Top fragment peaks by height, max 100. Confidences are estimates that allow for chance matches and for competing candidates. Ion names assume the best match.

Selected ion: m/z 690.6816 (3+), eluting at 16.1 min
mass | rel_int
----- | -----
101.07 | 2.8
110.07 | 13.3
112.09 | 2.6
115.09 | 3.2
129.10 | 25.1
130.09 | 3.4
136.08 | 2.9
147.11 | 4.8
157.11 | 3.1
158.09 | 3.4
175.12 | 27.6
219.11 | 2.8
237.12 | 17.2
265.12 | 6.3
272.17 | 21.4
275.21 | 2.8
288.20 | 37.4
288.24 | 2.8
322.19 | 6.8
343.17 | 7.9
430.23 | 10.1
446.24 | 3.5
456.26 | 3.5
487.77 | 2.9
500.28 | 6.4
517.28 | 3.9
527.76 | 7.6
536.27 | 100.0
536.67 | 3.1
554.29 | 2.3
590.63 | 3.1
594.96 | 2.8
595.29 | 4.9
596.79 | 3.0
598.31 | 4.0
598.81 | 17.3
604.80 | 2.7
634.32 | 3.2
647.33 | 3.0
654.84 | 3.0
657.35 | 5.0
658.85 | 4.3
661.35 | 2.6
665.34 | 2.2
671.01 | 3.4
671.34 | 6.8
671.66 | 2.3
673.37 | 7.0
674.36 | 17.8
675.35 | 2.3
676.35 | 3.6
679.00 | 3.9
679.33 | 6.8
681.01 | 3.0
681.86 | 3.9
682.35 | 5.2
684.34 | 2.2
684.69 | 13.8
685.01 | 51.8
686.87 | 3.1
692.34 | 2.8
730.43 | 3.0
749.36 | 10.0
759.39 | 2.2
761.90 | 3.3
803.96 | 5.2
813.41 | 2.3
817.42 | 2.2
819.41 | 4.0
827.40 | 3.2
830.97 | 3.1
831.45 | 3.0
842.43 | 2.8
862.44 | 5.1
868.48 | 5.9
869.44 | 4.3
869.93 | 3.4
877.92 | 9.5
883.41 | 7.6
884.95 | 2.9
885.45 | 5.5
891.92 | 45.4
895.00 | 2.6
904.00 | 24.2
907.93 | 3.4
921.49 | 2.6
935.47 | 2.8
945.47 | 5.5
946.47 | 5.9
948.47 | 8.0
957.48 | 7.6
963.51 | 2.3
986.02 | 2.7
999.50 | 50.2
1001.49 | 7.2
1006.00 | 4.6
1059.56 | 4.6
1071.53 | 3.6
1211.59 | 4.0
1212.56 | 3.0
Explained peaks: 175.12 y1; 288.20 y2; 749.36 y6; 862.44 y7; 999.50 y8; 1211.59 y10; 684.34 y11++; 907.93 y15++; 957.48 y16++; 430.23 b7++; 1071.53 b9; 536.27 b9++; 604.80 b10++; 661.35 b11++; 827.40 b14++; 891.92 b15++; 948.47 b16++; 157.11 y1-H2O; 158.09 y1-NH3; 675.35 y11-H2O++; 343.17 b6-H2O++; 842.43 b7-NH3; 527.76 b9-NH3++; 883.41 b15-NH3++; 684.69 precursor-H2O+++; 685.01 precursor-NH3+++; 101.07 imm Q; 110.07 imm H; 112.09 imm R-NH3
Possible sequences:
1) RVSQMTRPDHISNMEIR, 99%
Modifications: none | Monoisotopic mass: 2069.0259 Da | Precursor mass error: -1.4 ppm | Share of listed intensity explained: 54% | From protein: ATPase AAA-2 domain protein (Amuc_0059, B2ULB6) | Location: 432-448 | Neutral mass: 2069.023 Da

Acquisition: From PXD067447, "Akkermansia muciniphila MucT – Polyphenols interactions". Species: Akkermansia muciniphila ATCC BAA-835. The sample: strain: MucT (ATCC BAA-835); material: cells; medium: basal medium; treatment: vehicle control; time: 21 h. The proteins were cleaved with trypsin. These are HCD spectra acquired on Orbitrap Exploris 480.